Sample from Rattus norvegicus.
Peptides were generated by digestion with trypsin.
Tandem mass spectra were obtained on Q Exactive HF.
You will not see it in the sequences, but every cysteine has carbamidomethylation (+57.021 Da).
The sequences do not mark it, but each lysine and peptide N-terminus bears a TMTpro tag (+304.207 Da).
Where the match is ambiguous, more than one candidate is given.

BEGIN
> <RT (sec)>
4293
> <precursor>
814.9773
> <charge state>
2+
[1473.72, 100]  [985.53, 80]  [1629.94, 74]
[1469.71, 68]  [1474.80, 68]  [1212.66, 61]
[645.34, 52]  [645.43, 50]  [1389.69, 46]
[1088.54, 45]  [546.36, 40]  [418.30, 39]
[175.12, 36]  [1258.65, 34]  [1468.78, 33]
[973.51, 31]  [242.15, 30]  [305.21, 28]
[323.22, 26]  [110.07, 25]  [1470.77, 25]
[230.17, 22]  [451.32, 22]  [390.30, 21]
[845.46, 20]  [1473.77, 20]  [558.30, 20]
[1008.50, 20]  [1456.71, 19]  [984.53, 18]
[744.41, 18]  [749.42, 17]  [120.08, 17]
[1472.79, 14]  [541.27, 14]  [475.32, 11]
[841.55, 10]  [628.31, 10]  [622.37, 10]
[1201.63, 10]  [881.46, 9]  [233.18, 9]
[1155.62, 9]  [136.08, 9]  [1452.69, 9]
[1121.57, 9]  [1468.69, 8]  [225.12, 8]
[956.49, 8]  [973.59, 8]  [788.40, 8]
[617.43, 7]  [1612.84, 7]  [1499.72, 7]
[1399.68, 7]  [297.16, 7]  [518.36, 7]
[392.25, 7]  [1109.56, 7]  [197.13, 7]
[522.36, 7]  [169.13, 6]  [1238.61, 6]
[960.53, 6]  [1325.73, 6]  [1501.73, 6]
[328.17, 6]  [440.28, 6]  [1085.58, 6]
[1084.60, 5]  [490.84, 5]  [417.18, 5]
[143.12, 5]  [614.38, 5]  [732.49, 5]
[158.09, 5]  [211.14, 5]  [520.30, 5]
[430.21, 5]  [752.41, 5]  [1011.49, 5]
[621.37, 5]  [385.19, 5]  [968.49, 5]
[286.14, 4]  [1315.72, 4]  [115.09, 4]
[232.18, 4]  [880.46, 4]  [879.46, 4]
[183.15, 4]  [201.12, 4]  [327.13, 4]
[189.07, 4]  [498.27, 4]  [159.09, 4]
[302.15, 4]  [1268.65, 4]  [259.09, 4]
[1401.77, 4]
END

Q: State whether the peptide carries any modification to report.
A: No modification to report.

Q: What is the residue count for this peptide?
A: It contains 13 residues.

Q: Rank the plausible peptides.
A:
1. IGAVPVMVPAQSR: 0.99

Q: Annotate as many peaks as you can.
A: 158.09 (y1-NH3), 175.12 (y1), 305.21 (intact tag), 390.30 (a1), 418.30 (b1), 475.32 (b2), 518.36 (a3), 541.27 (y5-NH3), 546.36 (b3), 558.30 (y5), 617.43 (a4), 645.43 (b4), 788.40 (y7), 841.55 (b6), 984.53 (y9)

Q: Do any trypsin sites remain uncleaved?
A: The peptide contains none.

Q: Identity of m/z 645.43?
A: mz=645.43; ion=b4; description=the first 4 residues (IGAV), charge 1+